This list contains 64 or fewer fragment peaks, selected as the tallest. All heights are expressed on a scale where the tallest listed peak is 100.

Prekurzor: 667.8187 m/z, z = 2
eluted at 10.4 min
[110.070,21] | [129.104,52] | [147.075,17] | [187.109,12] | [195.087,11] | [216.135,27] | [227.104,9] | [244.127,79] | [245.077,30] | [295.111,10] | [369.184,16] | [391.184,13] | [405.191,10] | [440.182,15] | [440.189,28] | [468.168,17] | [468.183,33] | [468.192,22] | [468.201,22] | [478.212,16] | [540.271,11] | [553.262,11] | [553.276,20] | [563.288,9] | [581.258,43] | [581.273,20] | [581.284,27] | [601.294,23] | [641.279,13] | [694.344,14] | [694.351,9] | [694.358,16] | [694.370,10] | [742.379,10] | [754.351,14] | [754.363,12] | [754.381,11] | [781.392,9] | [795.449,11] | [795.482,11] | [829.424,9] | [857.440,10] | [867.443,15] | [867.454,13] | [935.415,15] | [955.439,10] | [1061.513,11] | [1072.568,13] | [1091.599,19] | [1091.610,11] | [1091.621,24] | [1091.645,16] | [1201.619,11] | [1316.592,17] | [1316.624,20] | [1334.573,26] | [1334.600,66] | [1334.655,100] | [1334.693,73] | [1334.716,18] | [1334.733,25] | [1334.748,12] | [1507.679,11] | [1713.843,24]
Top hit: DSAGHILYSKED [firm, 99%]
Modifications: none
Theoretical neutral mass: 1333.6150 Da
Matched intensity: 20%
Bonds covered: 7 of 11
From protein: Transmembrane emp24 domain-containing protein 10 (TMED10, P49755)
Protein positions: 78-89
Taxon: Homo sapiens
Measured neutral mass: 1333.623 Da
Residues whose order the peaks leave open: D1-A3, G4-H5, K10-E11
Fragment matches:
[110.070,21] <immonium H> | [129.104,52] <?> | [147.075,17] <?> | [187.109,12] <?> | [195.087,11] <?> | [216.135,27] <?> | [227.104,9] <?> | [244.127,79] <?> | [245.077,30] <y2-H2O+> | [295.111,10] <?> | [369.184,16] <?> | [391.184,13] <y3+> | [405.191,10] <?> | [440.182,15] <?> | [440.189,28] <a5+> | [468.168,17] <?> | [468.183,33] <b5+> | [468.192,22] <?> | [468.201,22] <?> | [478.212,16] <y4+> | [540.271,11] <?> | [553.262,11] <?> | [553.276,20] <a6+> | [563.288,9] <?> | [581.258,43] <?> | [581.273,20] <b6+> | [581.284,27] <?> | [601.294,23] <b11++> | [641.279,13] <y5+> | [694.344,14] <?> | [694.351,9] <b7+> | [694.358,16] <?> | [694.370,10] <?> | [742.379,10] <?> | [754.351,14] <?> | [754.363,12] <y6+> | [754.381,11] <?> | [781.392,9] <?> | [795.449,11] <?> | [795.482,11] <?> | [829.424,9] <?> | [857.440,10] <?> | [867.443,15] <y7+> | [867.454,13] <?> | [935.415,15] <?> | [955.439,10] <?> | [1061.513,11] <y9+> | [1072.568,13] <?> | [1091.599,19] <?> | [1091.610,11] <?> | [1091.621,24] <?> | [1091.645,16] <?> | [1201.619,11] <?> | [1316.592,17] <?> | [1316.624,20] <?> | [1334.573,26] <?> | [1334.600,66] <?> | [1334.655,100] <?> | [1334.693,73] <?> | [1334.716,18] <?> | [1334.733,25] <?> | [1334.748,12] <?> | [1507.679,11] <?> | [1713.843,24] <?>

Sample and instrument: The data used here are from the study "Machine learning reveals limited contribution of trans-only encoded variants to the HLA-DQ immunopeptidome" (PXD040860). The sample was taken from Homo sapiens. Sample details: run type: fraction series; strain: IHW09090; material: HLA-homozygous B lymphoblastoid cells; medium: RPMI with 15% fetal bovine serum and sodium pyruvate; extract: HLA-DQ-bound peptides (SPVL3 antibody affinity eluate); fraction: RP-HPLC fraction 16. No digest: the peptides were measured without adding a protease. Tandem mass spectra were obtained on TripleTOF 5600.